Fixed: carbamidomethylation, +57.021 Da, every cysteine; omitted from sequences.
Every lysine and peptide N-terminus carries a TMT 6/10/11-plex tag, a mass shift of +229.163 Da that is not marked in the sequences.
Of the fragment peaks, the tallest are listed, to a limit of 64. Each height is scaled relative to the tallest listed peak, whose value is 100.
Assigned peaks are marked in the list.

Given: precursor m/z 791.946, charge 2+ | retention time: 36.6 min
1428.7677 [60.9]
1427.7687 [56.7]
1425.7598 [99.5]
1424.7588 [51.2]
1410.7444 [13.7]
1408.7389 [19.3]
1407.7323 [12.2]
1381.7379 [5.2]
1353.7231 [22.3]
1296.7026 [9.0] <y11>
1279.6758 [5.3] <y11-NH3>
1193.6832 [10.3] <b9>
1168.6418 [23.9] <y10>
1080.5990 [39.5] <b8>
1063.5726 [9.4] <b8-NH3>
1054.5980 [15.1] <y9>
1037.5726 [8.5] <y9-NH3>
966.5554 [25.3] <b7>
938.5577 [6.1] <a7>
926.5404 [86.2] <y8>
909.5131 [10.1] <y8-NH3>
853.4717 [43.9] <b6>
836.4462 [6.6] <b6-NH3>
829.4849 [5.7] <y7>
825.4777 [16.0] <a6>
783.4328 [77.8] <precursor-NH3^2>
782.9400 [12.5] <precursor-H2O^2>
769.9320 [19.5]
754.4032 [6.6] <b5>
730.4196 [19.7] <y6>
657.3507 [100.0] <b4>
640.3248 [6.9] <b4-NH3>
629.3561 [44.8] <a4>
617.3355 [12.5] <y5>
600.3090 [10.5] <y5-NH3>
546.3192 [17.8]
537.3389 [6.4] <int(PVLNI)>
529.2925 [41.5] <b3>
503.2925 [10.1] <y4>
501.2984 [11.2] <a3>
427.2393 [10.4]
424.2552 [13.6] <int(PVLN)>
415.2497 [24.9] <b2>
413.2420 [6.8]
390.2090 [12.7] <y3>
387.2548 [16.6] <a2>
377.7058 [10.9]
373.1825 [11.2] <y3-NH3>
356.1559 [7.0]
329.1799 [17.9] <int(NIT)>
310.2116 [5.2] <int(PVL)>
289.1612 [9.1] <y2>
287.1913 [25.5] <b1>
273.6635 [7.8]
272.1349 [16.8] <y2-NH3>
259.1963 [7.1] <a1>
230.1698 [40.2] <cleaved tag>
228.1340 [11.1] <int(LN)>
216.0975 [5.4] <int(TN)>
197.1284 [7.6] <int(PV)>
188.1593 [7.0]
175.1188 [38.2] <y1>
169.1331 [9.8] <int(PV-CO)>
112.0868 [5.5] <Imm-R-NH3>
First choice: GQNQPVLNITNR
Confidence in the match: firm
Chemical formula: C64[13C]4H116N21[15N]O21
Bonds covered: 11 of 11
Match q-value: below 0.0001
Measured neutral mass: 1581.877 Da
Residues whose order the peaks leave open: none

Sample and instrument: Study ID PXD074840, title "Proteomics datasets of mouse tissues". Source species: Mus musculus. Tissue-resolved proteome and N-glycoproteome atlas of adult male and female C57BL/6N mice across many tissues. Each tissue was analysed as a TMT 11-plex set of five males and five females plus a pooled reference. Conditions of this sample: strain: C57BL/6N; sex: male and female mixed in TMT set. Enzyme: trypsin. Mass spectrometer Orbitrap Exploris 240, fragmentation HCD.